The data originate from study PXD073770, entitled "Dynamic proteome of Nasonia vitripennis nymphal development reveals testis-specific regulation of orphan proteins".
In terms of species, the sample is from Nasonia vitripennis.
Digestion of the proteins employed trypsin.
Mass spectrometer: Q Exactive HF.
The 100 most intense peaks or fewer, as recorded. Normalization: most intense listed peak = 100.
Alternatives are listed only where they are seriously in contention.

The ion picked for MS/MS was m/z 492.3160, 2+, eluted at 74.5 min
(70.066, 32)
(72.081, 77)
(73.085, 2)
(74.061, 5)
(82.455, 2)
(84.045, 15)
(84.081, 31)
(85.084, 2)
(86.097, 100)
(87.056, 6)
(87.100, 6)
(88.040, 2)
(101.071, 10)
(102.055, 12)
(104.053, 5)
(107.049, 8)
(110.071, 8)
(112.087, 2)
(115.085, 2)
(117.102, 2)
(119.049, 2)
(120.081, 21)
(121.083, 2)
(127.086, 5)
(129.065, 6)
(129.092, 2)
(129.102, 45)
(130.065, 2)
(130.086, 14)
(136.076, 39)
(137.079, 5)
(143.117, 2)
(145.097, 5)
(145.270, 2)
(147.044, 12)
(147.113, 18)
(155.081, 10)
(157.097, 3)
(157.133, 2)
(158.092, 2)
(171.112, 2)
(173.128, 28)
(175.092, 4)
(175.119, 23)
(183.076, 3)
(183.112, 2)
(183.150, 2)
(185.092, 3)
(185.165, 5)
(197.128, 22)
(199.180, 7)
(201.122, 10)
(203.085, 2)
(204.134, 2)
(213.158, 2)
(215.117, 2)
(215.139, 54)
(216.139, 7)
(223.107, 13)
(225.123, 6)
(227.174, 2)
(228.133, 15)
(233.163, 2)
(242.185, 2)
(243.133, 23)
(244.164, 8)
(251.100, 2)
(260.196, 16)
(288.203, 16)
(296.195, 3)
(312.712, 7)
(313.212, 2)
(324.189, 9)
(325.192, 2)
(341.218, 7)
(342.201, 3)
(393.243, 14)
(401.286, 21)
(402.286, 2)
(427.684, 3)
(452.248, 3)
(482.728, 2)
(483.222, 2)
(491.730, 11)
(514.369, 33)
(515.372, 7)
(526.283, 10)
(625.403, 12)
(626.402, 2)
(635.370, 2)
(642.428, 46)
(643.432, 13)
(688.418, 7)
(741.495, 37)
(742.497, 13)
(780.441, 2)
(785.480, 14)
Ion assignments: 175.119 = y1+ +R, 288.203 = y2+ +L, 401.286 = y3+ +L, 514.369 = y4+ +L, 642.428 = y5+ +Q, 741.495 = y6+ +V, 243.133 = b2+ +EI, 342.201 = b3+ +V, 158.092 = y1-NH3+, 625.403 = y5-NH3+, 225.123 = b2-H2O+, 324.189 = b3-H2O+, 452.248 = b4-H2O+, 102.055 = a1+, 215.139 = a2+, 185.165 = int. IV-CO, 199.180 = int. LL-CO, 213.158 = int. IV, 227.174 = int. LL, 228.133 = int. VQ, 341.218 = int. IVQ, 72.081 = imm V, 84.045 = imm E-H2O, 86.097 = imm L/I, 101.071 = imm Q, 112.087 = imm R-NH3, 73.085 = imm V 13C, 87.100 = imm L/I 13C, 216.139 = a2+ 13C, 325.192 = b3-H2O+ 13C, 402.286 = y3+ 13C, 515.372 = y4+ 13C, 626.402 = y5-NH3+ 13C, 643.432 = y5+ 13C, 742.497 = y6+ 13C
Best hit: EIVQLLLR
Confidence: 99%
Other candidates: -
PTMs: none; Theoretical neutral mass: 982.6175 Da; Precursor error: -0.1 ppm; Share of listed intensity explained: 54%; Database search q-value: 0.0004; From protein: Protein kinase domain-containing protein (100116422, A0A7M7G9Q6); Position in protein: 81-88; Species: Nasonia vitripennis; Measured neutral mass: 982.617 Da; Residues the ladder does not order: E1-I2